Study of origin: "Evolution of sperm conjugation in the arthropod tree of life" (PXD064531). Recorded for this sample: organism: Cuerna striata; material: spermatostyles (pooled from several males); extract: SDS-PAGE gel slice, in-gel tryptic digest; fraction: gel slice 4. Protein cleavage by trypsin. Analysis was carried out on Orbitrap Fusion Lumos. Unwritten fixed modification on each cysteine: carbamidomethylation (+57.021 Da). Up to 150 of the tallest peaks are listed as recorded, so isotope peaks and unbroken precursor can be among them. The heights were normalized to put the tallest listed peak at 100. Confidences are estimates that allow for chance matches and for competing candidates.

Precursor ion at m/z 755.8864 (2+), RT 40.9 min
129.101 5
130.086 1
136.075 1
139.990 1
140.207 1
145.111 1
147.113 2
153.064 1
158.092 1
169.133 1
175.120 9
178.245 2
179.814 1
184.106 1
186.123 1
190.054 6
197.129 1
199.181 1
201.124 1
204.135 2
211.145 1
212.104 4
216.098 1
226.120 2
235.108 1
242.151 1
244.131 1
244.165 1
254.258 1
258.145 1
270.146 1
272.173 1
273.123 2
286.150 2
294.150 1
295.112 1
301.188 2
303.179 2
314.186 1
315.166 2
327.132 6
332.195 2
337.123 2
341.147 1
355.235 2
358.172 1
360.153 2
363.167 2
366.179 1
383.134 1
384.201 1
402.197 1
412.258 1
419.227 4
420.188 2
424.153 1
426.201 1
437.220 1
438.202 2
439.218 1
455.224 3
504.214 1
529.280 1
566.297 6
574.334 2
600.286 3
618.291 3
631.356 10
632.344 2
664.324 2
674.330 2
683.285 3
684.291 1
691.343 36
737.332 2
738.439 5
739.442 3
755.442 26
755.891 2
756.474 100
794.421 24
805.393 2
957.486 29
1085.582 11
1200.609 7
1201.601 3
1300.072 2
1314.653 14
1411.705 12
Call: VPNDKYYGAQTVR
Posterior probability: 99%
Competing matches: none found
Modified residues: none
Theoretical neutral mass: 1509.7576 Da
Matched intensity: 34%
Backbone bonds with an ion: 9 of 12
Measured neutral mass: 1509.758 Da
Residues the ladder does not order: A9-V12
What each peak is: 957.486 -> y8; 794.421 -> y7; 1314.653 -> y11; 1411.705 -> y12; 1085.582 -> y9; 631.356 -> y6; 175.120 -> y1; 1200.609 -> y10; 327.132 -> int PND; 212.104 -> int PN; 618.291 -> int PNDKY; 755.891 -> p^2; 420.188 -> int YGAQ; 574.334 -> y5; 169.133 -> a2; 426.201 -> b4; 136.075 -> Y immonium; 158.092 -> y1-NH3; 358.172 -> int NDK; 197.129 -> b2; 244.131 -> int DK; 201.124 -> int TV; 294.150 -> b3-NH3